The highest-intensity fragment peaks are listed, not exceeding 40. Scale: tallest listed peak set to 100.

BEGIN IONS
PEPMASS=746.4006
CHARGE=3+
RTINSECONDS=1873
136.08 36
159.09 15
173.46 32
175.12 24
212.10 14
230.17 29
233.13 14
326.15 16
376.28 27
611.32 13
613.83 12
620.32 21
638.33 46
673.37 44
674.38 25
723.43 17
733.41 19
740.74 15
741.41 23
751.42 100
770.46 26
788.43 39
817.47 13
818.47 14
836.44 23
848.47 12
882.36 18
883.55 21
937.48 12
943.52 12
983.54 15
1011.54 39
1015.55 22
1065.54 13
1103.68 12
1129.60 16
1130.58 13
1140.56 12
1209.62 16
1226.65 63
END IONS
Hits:
1) (+229.16)-FSSSLPYPNNLNSVLAER: near certain, 99%
Mods: a TMT 6/10/11-plex tag on the N-terminus
Formula: C97[13C]4H158N25[15N]O31
Monoisotopic mass: 2236.1691 Da
Mass error: +4.9 ppm
Explained intensity: 61%
Bonds covered: 9 of 17
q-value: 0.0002
From protein: Inhibitor of nuclear factor kappa-B kinase subunit beta (IKBKB, O14920)
Position in protein: 255-272
Annotation:
imm. Y	136.08
y1	175.12
PN internal	212.10
whole tag	230.17
PNN internal	326.15
y11++	613.83
b4-H2O	620.32
b4	638.33
y6	674.38
a5	723.43
b5-H2O	733.41
b5	751.42
y7	788.43
b6	848.47
a7	983.54
b7	1011.54
y9	1015.55
y10	1129.60
y11-NH3	1209.62
y11	1226.65

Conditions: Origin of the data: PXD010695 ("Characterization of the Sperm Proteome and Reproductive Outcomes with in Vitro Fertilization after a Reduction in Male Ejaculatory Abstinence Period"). The sample was taken from Homo sapiens. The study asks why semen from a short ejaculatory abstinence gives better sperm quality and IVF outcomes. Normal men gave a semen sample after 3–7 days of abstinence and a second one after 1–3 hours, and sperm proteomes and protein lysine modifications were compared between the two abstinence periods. Conditions of this sample: material: sperm from semen; clinical group: normal. Cleaved with trypsin. Fragmentation: HCD; instrument: Orbitrap Fusion.